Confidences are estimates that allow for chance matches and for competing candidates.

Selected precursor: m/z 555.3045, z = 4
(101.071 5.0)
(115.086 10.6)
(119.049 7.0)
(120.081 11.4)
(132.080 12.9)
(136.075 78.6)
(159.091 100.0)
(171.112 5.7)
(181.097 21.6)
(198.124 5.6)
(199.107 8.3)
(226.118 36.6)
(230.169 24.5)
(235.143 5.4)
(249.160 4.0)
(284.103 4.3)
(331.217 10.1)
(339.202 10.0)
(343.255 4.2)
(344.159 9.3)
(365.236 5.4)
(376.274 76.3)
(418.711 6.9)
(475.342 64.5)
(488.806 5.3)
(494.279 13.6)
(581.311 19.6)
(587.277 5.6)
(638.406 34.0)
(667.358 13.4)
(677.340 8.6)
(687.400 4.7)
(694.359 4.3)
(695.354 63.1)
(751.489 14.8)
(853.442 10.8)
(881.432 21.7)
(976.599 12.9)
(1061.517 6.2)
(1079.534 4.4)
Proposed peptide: (tmt)-TYSNWPTYPQLYVK(tmt)
How sure: confident, 99%
Modifications: a TMT 6/10/11-plex tag on the N-terminus and a TMT 6/10/11-plex tag on K14; Intensity explained: 88%; Protein: Glutaredoxin-3 (GLRX3, A0A8V0X242); Protein positions: 288-301; Observed mass: 2217.189 Da; Order not shown by the fragments: P6-T7, P9-Q10
Interpreted peaks:
(101.071 5.0) Q immonium
(115.086 10.6) none
(119.049 7.0) none
(120.081 11.4) none
(132.080 12.9) none
(136.075 78.6) Y immonium
(159.091 100.0) W immonium
(171.112 5.7) PT-28 internal
(181.097 21.6) PT-18 internal
(198.124 5.6) PQ-28 internal
(199.107 8.3) PT internal
(226.118 36.6) PQ internal
(230.169 24.5) whole tag
(235.143 5.4) none
(249.160 4.0) none
(284.103 4.3) none
(331.217 10.1) b1
(339.202 10.0) PQL internal
(343.255 4.2) none
(344.159 9.3) none
(365.236 5.4) none
(376.274 76.3) y1
(418.711 6.9) none
(475.342 64.5) y2
(488.806 5.3) y6^2+
(494.279 13.6) b2
(581.311 19.6) b3
(587.277 5.6) PTYPQ internal
(638.406 34.0) y3
(667.358 13.4) a4
(677.340 8.6) b4-18
(687.400 4.7) none
(694.359 4.3) none
(695.354 63.1) b4
(751.489 14.8) y4
(853.442 10.8) a5
(881.432 21.7) b5
(976.599 12.9) y6
(1061.517 6.2) b7-18
(1079.534 4.4) b7

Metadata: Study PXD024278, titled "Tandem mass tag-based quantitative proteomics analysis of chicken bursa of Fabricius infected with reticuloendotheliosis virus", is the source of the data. The specimen is from Gallus gallus. The sample: strain: specific-pathogen-free chicken; material: bursa of Fabricius; fraction: 5. Digest: trypsin. Note that the data were acquired on Q Exactive Plus with HCD fragmentation.